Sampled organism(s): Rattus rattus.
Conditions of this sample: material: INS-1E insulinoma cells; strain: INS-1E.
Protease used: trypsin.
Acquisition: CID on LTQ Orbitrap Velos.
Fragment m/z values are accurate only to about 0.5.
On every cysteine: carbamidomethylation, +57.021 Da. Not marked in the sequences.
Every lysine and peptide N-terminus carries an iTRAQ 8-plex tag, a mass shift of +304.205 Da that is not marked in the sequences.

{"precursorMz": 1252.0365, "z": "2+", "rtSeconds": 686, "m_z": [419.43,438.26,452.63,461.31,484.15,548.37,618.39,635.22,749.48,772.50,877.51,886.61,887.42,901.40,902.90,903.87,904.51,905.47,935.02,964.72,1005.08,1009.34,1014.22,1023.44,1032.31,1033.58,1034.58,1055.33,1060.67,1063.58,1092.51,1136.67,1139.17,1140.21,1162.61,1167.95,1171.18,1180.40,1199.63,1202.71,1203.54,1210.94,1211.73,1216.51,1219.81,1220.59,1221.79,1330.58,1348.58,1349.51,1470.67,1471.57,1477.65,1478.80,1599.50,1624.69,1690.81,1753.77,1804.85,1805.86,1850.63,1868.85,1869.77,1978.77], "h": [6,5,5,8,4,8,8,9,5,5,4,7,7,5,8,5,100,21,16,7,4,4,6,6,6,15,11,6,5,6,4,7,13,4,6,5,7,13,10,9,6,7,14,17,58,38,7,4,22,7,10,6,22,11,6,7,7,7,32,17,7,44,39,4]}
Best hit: RSGPSDEGEEEM(ox)EDGTVTNGS (almost certain)
Elemental formula: C90[13C]7H155N28[15N]O46S
Theoretical neutral mass: 2502.0607 Da
Share of listed intensity explained: 63%
Bonds covered: 12 of 20
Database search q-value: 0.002
Peak labels: 635.22 is y7; 1470.67 is y14; 1599.50 is y15; 461.31 is b1; 548.37 is b2; 904.51 is b6; 1033.58 is b7; 1219.81 is b9; 1348.58 is b10; 1477.65 is b11; 1624.69 is b12; 1753.77 is b13; 877.51 is b13²⁺; 1868.85 is b14; 935.02 is b14²⁺; 1063.58 is b17²⁺; 1199.63 is b20²⁺; 618.39 is y7-NH3; 1009.34 is y10-NH3; 772.50 is b5-NH3; 886.61 is b6-H2O; 887.42 is b6-NH3; 1202.71 is b9-NH3; 1330.58 is b10-H2O; 905.47 is b6 13C; 1034.58 is b7 13C; 1203.54 is b9-NH3 13C; 1349.51 is b10 13C; 1471.57 is y14 13C; 1478.80 is b11 13C; 1869.77 is b14 13C